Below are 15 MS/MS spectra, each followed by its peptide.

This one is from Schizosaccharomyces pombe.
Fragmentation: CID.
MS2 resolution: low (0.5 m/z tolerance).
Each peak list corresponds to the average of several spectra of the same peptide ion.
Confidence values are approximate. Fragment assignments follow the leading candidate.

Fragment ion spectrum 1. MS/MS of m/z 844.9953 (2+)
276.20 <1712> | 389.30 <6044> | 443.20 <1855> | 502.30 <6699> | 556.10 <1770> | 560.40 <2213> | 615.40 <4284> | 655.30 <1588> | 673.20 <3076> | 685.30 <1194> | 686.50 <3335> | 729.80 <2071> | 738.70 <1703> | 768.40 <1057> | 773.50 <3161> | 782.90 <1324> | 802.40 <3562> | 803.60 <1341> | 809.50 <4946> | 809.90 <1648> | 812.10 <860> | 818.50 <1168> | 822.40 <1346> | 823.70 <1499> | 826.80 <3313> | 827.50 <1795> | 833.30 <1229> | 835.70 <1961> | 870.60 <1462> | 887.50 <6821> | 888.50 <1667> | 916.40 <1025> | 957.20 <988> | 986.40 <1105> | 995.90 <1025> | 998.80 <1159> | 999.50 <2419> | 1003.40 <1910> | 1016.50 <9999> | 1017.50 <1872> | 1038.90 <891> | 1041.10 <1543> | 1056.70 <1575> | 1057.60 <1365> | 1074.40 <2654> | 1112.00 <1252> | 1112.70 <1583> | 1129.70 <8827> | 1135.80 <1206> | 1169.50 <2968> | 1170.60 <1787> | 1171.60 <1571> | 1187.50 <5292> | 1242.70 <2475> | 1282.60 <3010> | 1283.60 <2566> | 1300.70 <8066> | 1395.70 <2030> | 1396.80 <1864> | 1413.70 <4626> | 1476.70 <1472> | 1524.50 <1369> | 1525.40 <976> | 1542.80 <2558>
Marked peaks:
y2	276.20
y3	389.30
y4	502.30
y5	615.40
y6	686.50
y7	773.50
y8	887.50
y9	1016.50
y10	1129.70
y11	1242.70
y13	1476.70
b5	560.40
b6	673.20
b7	802.40
b8	916.40
b9	1003.40
b10	1074.40
b11	1187.50
b12	1300.70
b13	1413.70
b14	1542.80
y9-NH3	999.50
b6-H2O	655.30
b9-NH3	986.40
b11-H2O	1169.50
b13-H2O	1395.70
b7 iso1	803.60
y8 iso1	888.50
y9 iso1	1017.50
Likeliest peptide: LVSFLLENSALLLEK
Assignment confidence: very high
Alternative assignments: none in contention
Protein match: Nucleoporin nup120 (nup120, O43044)

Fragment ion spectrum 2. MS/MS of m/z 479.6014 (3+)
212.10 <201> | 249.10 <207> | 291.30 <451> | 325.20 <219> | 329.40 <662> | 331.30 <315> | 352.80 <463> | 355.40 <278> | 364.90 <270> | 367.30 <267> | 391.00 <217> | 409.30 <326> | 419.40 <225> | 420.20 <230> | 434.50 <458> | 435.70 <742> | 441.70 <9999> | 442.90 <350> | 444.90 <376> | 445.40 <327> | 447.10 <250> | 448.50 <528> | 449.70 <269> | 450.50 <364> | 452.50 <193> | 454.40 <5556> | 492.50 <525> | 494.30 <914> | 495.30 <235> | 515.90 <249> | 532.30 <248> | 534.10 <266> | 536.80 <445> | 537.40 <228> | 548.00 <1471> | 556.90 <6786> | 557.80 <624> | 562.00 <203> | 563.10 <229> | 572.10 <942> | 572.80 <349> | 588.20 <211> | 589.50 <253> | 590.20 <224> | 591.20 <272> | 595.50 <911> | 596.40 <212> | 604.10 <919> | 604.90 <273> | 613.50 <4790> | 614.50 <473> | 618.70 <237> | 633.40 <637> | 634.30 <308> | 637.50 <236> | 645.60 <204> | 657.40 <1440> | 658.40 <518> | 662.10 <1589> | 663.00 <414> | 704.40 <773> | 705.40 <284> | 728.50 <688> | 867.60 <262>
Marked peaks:
y3	331.30
y4	494.30
y5	657.40
y6	728.50
y9 2+	556.90
y10 2+	613.50
y11 2+	662.10
y11 3+	441.70
b2	212.10
b3	325.20
b4	454.40
y9-H2O 2+	548.00
y4 iso1	495.30
y5 iso1	658.40
Likeliest peptide: NPLERVAYYALK
Assignment confidence: very high
Alternative assignments: none in contention
Protein match: SWI/SNF and RSC complexes subunit ssr2 (ssr2, O14470)

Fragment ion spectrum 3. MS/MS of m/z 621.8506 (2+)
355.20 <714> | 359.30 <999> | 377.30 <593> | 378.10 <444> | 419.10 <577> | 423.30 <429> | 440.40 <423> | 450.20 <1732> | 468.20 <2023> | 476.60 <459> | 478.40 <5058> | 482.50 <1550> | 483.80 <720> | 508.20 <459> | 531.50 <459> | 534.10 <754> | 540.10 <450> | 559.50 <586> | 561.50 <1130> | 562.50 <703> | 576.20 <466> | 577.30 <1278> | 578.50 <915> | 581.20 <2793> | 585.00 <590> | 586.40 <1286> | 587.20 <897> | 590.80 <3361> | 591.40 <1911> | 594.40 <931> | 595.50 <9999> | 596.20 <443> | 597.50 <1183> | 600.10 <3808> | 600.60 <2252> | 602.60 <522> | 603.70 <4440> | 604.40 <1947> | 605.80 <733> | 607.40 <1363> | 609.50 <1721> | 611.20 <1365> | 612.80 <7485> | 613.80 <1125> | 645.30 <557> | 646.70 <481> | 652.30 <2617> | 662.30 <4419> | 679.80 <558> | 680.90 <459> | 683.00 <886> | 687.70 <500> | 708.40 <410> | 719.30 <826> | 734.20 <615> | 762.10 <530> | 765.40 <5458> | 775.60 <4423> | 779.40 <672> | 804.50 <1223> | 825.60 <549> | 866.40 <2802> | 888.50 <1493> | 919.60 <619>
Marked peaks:
y3	377.30
y4	478.40
y5	591.40
y6	662.30
y7	775.60
y8	888.50
b4	355.20
b5	468.20
b6	581.20
b7	652.30
b8	765.40
b9	866.40
y6-NH3	645.30
b5-H2O	450.20
precursor-H2O 2+	612.80
Likeliest peptide: Q[Gln->pyro-Glu]AATIIAITETK
Assignment confidence: very high
Alternative assignments: none in contention
Protein match: Sister chromatid cohesion protein pds5 (pds5, Q9HFF5)

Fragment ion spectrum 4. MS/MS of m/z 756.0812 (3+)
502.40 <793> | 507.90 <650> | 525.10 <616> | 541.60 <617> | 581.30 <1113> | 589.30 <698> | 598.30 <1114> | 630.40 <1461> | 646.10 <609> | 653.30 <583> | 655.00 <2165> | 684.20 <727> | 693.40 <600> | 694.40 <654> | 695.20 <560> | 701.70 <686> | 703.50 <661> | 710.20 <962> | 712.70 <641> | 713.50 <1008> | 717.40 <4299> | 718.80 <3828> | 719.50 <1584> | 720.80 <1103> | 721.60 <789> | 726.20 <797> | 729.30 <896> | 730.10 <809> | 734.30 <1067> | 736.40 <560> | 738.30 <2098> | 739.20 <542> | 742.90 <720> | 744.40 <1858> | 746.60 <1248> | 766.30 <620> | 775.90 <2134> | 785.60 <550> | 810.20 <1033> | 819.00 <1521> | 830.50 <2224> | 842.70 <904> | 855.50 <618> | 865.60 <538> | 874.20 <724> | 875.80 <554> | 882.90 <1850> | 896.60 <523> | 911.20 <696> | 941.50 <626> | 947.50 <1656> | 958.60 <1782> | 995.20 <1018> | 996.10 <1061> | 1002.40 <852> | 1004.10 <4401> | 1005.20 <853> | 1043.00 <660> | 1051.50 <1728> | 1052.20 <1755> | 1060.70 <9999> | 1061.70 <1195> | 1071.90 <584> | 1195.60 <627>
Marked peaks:
y4	502.40
y5	630.40
y6	717.40
y7	830.50
y8	958.60
b11	1195.60
b11 2+	598.30
b12 2+	655.00
b14 2+	775.90
b15 2+	819.00
b16 2+	882.90
b17 2+	947.50
b18 2+	1004.10
b19 2+	1060.70
y8-NH3	941.50
b18-H2O 2+	995.20
b13 2+ or y19 3+	718.80
Likeliest peptide: ITQIHSGDTELLQLSQEILK
Assignment confidence: very high
Alternative assignments: none in contention
Protein match: Importin subunit beta-5 (kap114, Q10297)

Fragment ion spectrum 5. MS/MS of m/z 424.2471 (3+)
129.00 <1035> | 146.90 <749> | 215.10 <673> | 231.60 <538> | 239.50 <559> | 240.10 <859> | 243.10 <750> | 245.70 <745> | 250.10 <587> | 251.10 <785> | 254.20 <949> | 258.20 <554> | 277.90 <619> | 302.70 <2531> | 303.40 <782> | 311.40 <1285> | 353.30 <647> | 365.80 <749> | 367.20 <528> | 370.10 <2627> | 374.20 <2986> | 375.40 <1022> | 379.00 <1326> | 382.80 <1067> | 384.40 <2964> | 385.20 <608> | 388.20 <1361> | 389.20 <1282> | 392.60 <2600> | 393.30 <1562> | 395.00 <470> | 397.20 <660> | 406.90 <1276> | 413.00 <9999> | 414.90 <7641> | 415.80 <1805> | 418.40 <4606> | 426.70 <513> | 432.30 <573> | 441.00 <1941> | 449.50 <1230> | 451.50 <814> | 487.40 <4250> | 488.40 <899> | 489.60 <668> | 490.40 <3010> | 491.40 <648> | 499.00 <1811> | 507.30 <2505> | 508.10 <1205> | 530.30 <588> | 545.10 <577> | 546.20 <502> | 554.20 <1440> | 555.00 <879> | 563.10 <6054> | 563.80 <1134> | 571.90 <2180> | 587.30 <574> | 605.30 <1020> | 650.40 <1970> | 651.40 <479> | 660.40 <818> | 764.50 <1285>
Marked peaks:
y3	374.20
y4	487.40
y5	650.40
y6	764.50
y6 2+	382.80
y7 2+	451.50
y9 2+	571.90
b3	370.10
b4	507.30
b4 2+	254.20
b5 2+	311.40
b6 2+	392.60
b7 2+	449.50
b8 2+	499.00
b9 2+	563.10
y2-NH3	258.20
b2-NH3	240.10
b3-NH3	353.30
precursor-H2O 3+	418.40
y3 iso1	375.40
y4 iso1	488.40
y5 iso1	651.40
Likeliest peptide: KQLHNYLVQK
Assignment confidence: very high
Alternative assignments: none in contention
Protein match: Nucleolar protein 56 (nop56, O94514)

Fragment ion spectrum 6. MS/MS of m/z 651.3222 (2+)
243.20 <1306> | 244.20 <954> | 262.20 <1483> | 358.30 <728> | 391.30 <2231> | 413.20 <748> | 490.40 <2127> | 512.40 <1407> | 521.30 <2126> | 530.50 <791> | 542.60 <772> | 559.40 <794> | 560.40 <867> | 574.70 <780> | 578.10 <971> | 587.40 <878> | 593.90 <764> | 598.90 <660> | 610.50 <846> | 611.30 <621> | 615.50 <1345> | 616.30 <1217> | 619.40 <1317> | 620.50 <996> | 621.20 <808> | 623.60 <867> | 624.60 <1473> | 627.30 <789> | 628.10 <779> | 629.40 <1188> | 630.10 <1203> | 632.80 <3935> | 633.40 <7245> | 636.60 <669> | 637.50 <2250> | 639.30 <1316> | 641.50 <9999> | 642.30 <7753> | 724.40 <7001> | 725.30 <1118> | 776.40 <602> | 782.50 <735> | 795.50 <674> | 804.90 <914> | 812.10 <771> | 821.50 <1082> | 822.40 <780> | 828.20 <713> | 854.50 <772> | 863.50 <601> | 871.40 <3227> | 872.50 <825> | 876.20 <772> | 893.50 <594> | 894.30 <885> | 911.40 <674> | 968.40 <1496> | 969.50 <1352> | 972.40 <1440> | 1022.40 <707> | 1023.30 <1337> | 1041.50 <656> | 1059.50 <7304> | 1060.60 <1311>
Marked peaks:
y2	262.20
y3	391.30
y4	490.40
y5	637.50
y6	724.40
y7	871.40
y8	972.40
y9	1059.50
y9 2+	530.50
b2	243.20
b8	911.40
y5-H2O	619.40
y7-NH3	854.50
y9-H2O	1041.50
b4-H2O	413.20
b5-H2O	560.40
b8-H2O	893.50
b9-H2O	1022.40
y6 iso1	725.30
y7 iso1	872.50
y9 iso1	1060.60
Likeliest peptide: LESTFSFVESR
Assignment confidence: very high
Alternative assignments: none in contention
Protein match: Uncharacterized NOC2 family protein C1B3.09c (SPAC1B3.09c, O13874)

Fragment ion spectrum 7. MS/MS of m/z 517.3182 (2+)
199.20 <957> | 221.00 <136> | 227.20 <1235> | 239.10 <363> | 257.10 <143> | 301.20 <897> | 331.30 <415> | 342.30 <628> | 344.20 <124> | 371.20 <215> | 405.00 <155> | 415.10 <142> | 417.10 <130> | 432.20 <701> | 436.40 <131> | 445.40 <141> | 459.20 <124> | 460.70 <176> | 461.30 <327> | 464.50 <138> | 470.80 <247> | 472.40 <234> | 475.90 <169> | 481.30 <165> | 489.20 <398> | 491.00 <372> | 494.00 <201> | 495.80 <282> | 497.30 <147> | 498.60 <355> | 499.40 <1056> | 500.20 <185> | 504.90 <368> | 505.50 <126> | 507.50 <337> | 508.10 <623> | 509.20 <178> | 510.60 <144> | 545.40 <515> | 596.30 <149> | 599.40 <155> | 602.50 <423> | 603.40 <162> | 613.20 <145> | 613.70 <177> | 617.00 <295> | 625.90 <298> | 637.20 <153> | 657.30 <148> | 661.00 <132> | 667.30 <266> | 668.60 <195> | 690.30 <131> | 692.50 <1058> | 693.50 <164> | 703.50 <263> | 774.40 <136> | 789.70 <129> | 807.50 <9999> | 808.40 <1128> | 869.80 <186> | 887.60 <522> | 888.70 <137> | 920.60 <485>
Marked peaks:
y3	331.30
y4	432.20
y5	545.40
y6	692.50
y7	807.50
y8	920.60
b2	227.20
b3	342.30
b4	489.20
b5	602.50
b6	703.50
b8	887.60
a2	199.20
b5 iso1	603.40
y6 iso1	693.50
y7 iso1	808.40
b8 iso1	888.70
Likeliest peptide: LLDFLTALK
Assignment confidence: very high
Alternative assignments: none in contention
Protein match: Protein dop1 (dop1, Q9C0Z4)

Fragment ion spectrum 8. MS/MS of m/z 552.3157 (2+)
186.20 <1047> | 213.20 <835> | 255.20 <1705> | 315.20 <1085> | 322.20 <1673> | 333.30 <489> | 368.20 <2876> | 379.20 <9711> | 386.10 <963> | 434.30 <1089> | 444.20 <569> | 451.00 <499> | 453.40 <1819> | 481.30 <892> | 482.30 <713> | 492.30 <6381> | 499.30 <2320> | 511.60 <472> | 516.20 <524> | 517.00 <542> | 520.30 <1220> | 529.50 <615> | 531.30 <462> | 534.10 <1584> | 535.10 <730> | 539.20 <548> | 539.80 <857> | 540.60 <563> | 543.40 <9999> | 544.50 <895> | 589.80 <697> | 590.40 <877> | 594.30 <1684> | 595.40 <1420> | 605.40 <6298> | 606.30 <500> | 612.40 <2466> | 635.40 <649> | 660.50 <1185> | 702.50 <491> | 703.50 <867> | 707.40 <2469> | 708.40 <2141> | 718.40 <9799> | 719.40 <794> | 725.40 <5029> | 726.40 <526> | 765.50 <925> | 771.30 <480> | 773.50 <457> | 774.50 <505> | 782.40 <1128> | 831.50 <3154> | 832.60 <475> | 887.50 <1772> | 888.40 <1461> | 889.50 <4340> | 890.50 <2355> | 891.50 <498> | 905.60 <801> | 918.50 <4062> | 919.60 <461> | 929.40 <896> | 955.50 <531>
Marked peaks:
y2	322.20
y3	379.20
y4	492.30
y5	605.40
y6	718.40
y7	831.50
y8	918.50
b2	186.20
b4	386.10
b5	499.30
b6	612.40
b7	725.40
b8	782.40
b9	929.40
b3-H2O	255.20
b4-H2O	368.20
b5-H2O	481.30
b6-H2O	594.30
b7-H2O	707.40
b8-NH3	765.50
precursor-H2O 2+	543.40
y5 iso1	606.30
y6 iso1	719.40
b7 iso1	726.40
y7 iso1	832.60
y8 iso1	919.60
Likeliest peptide: NASIILIGM[Oxidation]R
Assignment confidence: very high
Alternative assignments: none in contention
Protein match: Pentafunctional AROM polypeptide (aro1, Q9P7R0)

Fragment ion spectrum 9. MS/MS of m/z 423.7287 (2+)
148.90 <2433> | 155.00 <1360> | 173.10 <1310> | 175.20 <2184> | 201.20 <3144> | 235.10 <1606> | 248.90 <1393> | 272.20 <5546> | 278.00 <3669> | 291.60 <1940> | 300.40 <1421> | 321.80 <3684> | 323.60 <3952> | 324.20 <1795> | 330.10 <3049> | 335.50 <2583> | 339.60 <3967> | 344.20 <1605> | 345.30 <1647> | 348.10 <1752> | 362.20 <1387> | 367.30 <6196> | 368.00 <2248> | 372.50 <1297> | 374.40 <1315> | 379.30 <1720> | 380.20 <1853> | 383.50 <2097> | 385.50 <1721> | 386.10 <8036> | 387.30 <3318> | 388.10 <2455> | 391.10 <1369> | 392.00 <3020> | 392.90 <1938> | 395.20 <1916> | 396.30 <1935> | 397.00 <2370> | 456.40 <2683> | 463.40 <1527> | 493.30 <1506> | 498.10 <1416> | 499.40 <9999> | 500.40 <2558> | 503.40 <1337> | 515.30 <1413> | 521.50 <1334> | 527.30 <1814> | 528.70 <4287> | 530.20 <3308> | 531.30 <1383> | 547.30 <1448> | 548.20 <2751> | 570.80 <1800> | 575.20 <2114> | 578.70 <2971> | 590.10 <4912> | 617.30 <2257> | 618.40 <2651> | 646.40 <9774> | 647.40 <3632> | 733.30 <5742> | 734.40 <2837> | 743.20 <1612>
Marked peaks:
y1	175.20
y2	272.20
y4	499.40
y5	646.40
y6	733.30
y6 2+	367.30
b2	201.20
b3	348.10
b3-H2O	330.10
a2	173.10
y4 iso1	500.40
y5 iso1	647.40
y6 iso1	734.40
Likeliest peptide: ISM[Oxidation]INPR
Assignment confidence: very high
Alternative assignments: none in contention
Protein match: RNA binding exosome specificity factor Mmi1 (mmi1, O74958)

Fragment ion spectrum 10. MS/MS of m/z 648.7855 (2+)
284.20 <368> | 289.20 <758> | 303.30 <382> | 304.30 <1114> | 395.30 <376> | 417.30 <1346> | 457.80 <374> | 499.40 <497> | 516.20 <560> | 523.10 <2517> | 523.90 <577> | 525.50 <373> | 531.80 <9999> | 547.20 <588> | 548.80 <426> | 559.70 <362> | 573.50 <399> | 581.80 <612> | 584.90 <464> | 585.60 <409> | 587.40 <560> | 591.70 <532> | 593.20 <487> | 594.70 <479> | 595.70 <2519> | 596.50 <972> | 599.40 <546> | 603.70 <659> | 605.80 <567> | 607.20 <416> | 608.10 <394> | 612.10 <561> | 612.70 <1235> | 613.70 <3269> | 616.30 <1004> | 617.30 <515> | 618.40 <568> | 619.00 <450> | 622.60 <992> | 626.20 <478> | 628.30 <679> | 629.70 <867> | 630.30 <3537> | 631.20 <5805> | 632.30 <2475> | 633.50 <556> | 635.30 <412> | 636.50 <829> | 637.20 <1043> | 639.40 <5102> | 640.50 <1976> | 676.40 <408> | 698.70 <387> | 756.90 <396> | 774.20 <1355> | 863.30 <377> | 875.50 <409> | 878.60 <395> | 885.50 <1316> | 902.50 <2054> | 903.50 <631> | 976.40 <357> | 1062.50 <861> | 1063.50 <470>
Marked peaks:
y2	304.30
y3	417.30
y6	774.20
y7	902.50
y8	1062.50
y8 2+	531.80
b3	395.30
b4	523.10
y5-H2O	628.30
y7-NH3	885.50
b7-NH3	863.30
b8-NH3	976.40
precursor-H2O 2+	639.40
b4 iso1	523.90
y7 iso1	903.50
y8 iso1	1063.50
Likeliest peptide: SFC[Carbamidomethyl]QQNDIER
Assignment confidence: very high
Alternative assignments: none in contention
Protein match: E3 ubiquitin-protein ligase pep5 (vps11, Q9P6N4)

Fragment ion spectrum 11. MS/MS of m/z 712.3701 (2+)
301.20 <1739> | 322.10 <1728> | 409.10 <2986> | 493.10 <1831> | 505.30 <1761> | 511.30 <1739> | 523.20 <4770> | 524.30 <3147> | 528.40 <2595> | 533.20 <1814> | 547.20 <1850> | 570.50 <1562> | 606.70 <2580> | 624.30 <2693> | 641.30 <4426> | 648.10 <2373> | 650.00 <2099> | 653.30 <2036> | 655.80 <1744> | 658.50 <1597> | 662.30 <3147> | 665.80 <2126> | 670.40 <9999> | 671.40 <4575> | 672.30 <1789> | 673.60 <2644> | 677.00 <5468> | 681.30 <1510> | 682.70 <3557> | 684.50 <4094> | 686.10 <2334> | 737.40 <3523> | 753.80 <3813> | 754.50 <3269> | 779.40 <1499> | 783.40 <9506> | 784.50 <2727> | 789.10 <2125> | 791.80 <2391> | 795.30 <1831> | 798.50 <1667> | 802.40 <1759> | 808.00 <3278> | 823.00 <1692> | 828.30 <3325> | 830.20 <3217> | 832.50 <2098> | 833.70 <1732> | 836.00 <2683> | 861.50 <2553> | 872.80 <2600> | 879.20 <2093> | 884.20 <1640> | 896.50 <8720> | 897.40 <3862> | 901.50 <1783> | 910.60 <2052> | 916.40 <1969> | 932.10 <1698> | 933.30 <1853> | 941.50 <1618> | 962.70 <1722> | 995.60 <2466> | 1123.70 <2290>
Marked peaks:
y2	322.10
y3	409.10
y4	523.20
y5	670.40
y6	783.40
y7	896.50
y8	995.60
y9	1123.70
b3	301.20
b5	528.40
b6	641.30
b7	754.50
b8	901.50
y4-H2O	505.30
y5-NH3	653.30
b5-NH3	511.30
b6-NH3	624.30
y5 iso1	671.40
y6 iso1	784.50
y7 iso1	897.40
Likeliest peptide: NGEQVLLFNSFR
Assignment confidence: very high
Alternative assignments: none in contention
Protein match: Putative aminodeoxychorismate lyase (SPBC19G7.02, O42951)

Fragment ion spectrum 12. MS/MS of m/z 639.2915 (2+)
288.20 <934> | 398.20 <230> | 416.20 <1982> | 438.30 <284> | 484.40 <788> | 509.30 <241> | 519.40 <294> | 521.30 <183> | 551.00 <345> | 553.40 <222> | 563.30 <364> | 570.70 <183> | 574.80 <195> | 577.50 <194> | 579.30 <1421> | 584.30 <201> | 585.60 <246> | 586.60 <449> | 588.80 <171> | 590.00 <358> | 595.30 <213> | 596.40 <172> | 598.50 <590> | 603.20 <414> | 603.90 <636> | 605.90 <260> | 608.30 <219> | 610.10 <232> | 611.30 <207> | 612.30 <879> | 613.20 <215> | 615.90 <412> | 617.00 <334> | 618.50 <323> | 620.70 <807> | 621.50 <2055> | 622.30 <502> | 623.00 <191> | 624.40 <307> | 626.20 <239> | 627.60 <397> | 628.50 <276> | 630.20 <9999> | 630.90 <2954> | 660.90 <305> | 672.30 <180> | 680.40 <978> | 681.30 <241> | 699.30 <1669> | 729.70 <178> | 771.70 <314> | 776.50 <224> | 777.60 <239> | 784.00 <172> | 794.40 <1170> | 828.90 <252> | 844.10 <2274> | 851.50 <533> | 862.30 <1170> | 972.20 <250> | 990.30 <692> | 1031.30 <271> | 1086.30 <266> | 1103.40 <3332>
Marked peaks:
y2	288.20
y3	416.20
y4	579.30
y5	680.40
y6	794.40
b6	699.30
b7	862.30
b8	990.30
b9	1103.40
precursor-H2O 2+	630.20
Likeliest peptide: Q[Gln->pyro-Glu]ENENTYQIR
Assignment confidence: very high
Alternative assignments: none in contention
Protein match: DNA-directed RNA polymerase I subunit rpa34 (rpa34, Q9USZ4)

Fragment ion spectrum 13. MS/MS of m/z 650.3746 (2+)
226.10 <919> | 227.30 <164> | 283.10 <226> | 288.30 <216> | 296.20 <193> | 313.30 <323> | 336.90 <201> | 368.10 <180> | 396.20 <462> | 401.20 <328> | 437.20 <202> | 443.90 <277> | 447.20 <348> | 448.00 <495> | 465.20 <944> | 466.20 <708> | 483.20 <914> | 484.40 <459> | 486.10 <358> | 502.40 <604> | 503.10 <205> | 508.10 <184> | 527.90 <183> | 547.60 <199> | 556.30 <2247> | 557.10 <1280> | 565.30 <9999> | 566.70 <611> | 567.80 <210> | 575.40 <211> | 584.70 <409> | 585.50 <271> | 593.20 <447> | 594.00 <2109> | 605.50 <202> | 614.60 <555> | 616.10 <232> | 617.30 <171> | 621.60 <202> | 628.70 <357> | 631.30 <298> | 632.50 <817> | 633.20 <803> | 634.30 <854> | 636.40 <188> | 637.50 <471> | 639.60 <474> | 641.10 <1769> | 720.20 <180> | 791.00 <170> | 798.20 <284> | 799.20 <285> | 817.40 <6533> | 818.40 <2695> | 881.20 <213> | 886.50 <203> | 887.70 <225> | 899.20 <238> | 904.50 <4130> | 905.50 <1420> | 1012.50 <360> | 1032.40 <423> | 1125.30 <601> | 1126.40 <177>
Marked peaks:
y2	288.30
y3	401.20
y4	502.40
y7	817.40
y8	904.50
y10 2+	565.30
y11 2+	594.00
b4	396.20
b5	483.20
b10	1012.50
y5-H2O	631.30
y8-H2O	886.50
y10-H2O 2+	556.30
b5-H2O	465.20
b7-H2O	633.20
b7-NH3	634.30
precursor-H2O 2+	641.10
y7 iso1	818.40
y8 iso1	905.50
Likeliest peptide: LGPQSPAFTLLR
Assignment confidence: very high
Alternative assignments: none in contention
Protein match: E3 ubiquitin-protein ligase listerin (rkr1, O74349)

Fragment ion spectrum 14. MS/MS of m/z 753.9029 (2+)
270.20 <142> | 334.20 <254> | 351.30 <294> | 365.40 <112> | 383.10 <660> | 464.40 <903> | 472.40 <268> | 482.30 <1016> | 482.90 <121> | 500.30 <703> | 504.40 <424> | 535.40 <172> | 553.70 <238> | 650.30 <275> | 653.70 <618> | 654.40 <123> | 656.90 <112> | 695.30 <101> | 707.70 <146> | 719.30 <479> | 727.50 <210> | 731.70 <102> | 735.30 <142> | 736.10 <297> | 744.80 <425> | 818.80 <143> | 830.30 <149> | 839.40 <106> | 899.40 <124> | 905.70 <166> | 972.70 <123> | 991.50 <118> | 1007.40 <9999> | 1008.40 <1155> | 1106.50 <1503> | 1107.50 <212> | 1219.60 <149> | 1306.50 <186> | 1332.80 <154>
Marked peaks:
y5	650.30
y8	1007.40
y8 2+	504.40
y9	1106.50
y9 2+	553.70
y11 2+	653.70
b5	500.30
b4-H2O	383.10
b5-H2O	482.30
a5	472.40
precursor-H2O 2+	744.80
y8 iso1	1008.40
y9 iso1	1107.50
Likeliest peptide: SLSIVPFLDC[Carbamidomethyl]LSR
Assignment confidence: very high
Alternative assignments: none in contention
Protein match: 5'-deoxynucleotidase hdd1 (hdd1, P87242)

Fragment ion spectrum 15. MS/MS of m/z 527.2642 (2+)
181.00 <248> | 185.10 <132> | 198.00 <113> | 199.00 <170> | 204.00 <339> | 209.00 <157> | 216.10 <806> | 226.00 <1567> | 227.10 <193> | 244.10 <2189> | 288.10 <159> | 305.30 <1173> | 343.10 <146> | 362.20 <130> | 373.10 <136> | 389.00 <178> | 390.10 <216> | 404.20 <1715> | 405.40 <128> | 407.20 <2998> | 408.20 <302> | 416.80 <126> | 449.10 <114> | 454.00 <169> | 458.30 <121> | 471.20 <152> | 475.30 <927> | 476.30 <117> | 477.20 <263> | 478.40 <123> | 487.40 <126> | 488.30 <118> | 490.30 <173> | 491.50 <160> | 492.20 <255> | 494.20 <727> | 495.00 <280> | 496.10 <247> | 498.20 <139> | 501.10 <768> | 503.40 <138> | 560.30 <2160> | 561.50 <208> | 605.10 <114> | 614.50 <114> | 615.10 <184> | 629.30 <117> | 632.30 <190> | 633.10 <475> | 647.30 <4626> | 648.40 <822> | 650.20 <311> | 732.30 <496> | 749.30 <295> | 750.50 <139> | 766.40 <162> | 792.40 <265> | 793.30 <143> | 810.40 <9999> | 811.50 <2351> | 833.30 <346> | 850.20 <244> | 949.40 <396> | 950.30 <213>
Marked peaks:
y2	204.00
y3	305.30
y4	404.20
y6	560.30
y7	647.30
y8	810.40
b2	244.10
b3	407.20
b4	494.20
b6	650.20
b7	749.30
y8-H2O	792.40
b2-H2O	226.00
b3-NH3	390.10
b4-NH3	477.20
b7-NH3	732.30
b8-NH3	833.30
a2	216.10
y4 iso1	405.40
b3 iso1	408.20
y7 iso1	648.40
y8-H2O iso1	793.30
y8 iso1	811.50
Likeliest peptide: NEYSGVVTGK
Assignment confidence: very high
Alternative assignments: none in contention
Protein match: NADP-specific glutamate dehydrogenase (gdh1, P78804)